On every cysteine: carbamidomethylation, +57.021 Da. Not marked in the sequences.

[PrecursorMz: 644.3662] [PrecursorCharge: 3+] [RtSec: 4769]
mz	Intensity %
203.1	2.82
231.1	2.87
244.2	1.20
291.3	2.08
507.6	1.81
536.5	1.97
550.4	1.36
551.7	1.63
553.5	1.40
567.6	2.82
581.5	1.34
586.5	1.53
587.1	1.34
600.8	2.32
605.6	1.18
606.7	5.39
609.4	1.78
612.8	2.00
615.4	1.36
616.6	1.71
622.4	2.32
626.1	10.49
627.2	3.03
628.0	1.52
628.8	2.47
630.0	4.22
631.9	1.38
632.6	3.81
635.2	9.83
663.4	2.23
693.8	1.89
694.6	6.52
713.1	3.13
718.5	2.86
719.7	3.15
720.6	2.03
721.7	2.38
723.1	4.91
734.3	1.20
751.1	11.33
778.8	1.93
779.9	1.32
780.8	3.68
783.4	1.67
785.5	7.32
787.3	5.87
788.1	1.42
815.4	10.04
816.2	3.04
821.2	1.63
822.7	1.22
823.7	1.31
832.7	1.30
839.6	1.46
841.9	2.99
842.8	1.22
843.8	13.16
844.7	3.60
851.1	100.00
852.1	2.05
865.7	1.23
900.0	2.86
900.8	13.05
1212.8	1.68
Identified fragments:
- 291.3: y2
- 606.7: y5
- 719.7: y6
- 630.0: y10++
- 694.6: y11++
- 751.1: y12++
- 815.4: y13++
- 851.1: y14++
- 900.8: y15++
- 231.1: b2
- 663.4: b11++
- 713.1: b12++
- 203.1: a2
Putative IDs:
1. MVAELER[+10.0083]PYILVTDK[+8.0142]K[+8.0142] (high)
Chemical formula: C68[13C]18H145N13[15N]8O25S | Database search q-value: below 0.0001 | Measured neutral mass: 1930.077 Da | Order not shown by the fragments: R7-I10, T13-D14

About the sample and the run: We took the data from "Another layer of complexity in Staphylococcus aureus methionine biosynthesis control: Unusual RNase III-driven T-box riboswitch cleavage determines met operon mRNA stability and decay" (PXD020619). The material is from Staphylococcus aureus subsp. aureus str. Newman. Proteins were digested with trypsin. Fragmentation = CID. Low-resolution MS/MS; allow 0.5 m/z on fragment masses.